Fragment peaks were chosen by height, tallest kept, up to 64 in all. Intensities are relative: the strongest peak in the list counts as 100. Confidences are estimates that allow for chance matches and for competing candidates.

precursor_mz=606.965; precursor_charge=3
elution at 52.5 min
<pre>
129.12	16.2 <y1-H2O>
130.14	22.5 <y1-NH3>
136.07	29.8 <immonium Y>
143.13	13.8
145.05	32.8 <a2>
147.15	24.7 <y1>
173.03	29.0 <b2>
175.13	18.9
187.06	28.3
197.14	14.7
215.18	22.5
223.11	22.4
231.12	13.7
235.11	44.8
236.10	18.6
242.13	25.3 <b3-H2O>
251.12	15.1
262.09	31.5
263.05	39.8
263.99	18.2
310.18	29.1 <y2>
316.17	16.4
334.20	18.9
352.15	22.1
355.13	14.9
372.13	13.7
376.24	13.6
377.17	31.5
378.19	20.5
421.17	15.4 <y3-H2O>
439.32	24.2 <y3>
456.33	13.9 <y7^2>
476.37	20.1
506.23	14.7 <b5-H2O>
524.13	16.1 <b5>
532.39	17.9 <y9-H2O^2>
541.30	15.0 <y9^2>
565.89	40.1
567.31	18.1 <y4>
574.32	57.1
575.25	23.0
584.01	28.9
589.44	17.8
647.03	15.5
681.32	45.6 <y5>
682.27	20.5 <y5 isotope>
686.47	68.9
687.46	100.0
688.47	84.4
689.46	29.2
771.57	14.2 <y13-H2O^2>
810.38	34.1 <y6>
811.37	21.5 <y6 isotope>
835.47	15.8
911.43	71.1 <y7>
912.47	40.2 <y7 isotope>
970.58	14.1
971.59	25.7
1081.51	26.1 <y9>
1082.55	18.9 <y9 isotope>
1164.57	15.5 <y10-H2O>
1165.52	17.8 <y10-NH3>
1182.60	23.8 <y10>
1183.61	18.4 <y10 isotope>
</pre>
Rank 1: ATSYTITGLTENQEYK, firm, 99%
Modified residues: none; Theoretical neutral mass: 1817.8683 Da; Bonds covered: 11 of 15; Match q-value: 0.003; Protein's organism: Homo sapiens; Stretches of unproven order: A1-T2, S3-T5, G8-L9

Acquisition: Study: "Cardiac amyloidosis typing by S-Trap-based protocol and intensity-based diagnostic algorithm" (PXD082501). Derived from Homo sapiens. Proteins were subjected to digestion with trypsin. Spectra from Orbitrap Fusion, fragmentation method HCD. Low-resolution MS/MS; allow 0.5 m/z on fragment masses.